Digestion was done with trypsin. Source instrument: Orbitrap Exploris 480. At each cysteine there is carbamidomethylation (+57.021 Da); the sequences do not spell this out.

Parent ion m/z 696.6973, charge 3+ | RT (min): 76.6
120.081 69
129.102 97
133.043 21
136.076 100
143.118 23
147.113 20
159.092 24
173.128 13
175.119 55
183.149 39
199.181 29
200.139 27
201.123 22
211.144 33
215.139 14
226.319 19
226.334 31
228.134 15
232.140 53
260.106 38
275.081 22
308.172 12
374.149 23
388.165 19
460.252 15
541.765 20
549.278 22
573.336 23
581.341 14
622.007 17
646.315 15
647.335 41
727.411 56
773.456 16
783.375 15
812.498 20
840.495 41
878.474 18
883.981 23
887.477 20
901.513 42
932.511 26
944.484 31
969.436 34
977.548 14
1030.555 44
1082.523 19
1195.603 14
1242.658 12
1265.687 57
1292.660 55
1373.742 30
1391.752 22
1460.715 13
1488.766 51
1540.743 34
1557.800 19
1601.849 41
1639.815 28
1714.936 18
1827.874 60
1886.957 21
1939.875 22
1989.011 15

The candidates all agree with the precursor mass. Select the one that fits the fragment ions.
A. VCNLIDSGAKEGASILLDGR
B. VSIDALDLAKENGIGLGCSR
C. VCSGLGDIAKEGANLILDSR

Candidate A, VCNLIDSGAKEGASILLDGR.

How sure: firm, 99%
Assigned peaks: 133.043 imm C(cam) | 175.119 y1 | 232.140 y2 | 260.106 b2 | 374.149 b3 | 388.165 int. CNL | 460.252 y4 | 573.336 y5 | 773.456 y7 | 901.513 y9 | 1030.555 y10 | 1373.742 y14 | 1488.766 y15 | 1601.849 y16 | 1714.936 y17 | 1989.011 y19
Likely interfering peptide: AVHGKDGKDYIFEVMDCSMPLIGEHQVEDR, 5+, precursor 695.93. Ions: 308.172 b3 | 646.315 y5 | 783.375 y6 | 969.436 y8 | 1082.523 y9 | 1195.603 y10 | 1292.660 y11 | 1460.715 b13